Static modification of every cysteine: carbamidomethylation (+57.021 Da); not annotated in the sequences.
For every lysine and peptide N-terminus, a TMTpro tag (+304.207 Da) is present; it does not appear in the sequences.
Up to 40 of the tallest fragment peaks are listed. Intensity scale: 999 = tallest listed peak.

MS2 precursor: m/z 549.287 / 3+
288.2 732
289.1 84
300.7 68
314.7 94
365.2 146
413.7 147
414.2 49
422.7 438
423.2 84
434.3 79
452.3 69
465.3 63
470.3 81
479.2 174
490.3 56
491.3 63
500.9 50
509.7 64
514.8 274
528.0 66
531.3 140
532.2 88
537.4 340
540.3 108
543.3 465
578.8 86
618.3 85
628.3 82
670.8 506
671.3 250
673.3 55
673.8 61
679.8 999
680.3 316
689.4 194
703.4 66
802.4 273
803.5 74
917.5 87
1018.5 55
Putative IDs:
1) EGHTDLAQSDLR (0.99)
Calculated monoisotopic mass: 1644.8392 Da; Intensity explained: 70%; Bond coverage: 9 of 11; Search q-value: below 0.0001; Source protein: TerD domain-containing protein (KY5_5934c, A0A291QH69); Species: Streptomyces formicae; Residues the ladder does not order: S9-D10, L11-R12
Ion assignments:
288.2 732 y2
289.1 84 unknown
300.7 68 unknown
314.7 94 b3^2
365.2 146 b4^2
413.7 147 unknown
414.2 49 unknown
422.7 438 b5^2
423.2 84 unknown
434.3 79 b1
452.3 69 unknown
465.3 63 unknown
470.3 81 b6-H2O^2
479.2 174 b6^2
490.3 56 y4
491.3 63 b2
500.9 50 y9-H2O^2
509.7 64 y9^2
514.8 274 b7^2
528.0 66 unknown
531.3 140 unknown
532.2 88 unknown
537.4 340 unknown
540.3 108 unknown
543.3 465 precursor-H2O^3
578.8 86 unknown
618.3 85 y5
628.3 82 b3
670.8 506 b10-H2O^2
671.3 250 unknown
673.3 55 unknown
673.8 61 unknown
679.8 999 b10^2
680.3 316 unknown
689.4 194 y6
703.4 66 unknown
802.4 273 y7
803.5 74 y7 isotope
917.5 87 y8
1018.5 55 y9

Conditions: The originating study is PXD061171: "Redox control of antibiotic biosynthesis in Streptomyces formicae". Taxon: Streptomyces formicae. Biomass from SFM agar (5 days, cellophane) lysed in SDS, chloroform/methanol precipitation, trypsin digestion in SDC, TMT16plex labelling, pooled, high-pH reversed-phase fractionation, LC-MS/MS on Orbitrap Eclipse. Sample details: material: whole-cell biomass; medium: SFM agar; time: 5 days growth. Protease used: trypsin. The instrument was Orbitrap Eclipse, and the fragmentation method was CID. Fragment masses are of low resolution, good to about 0.5 m/z.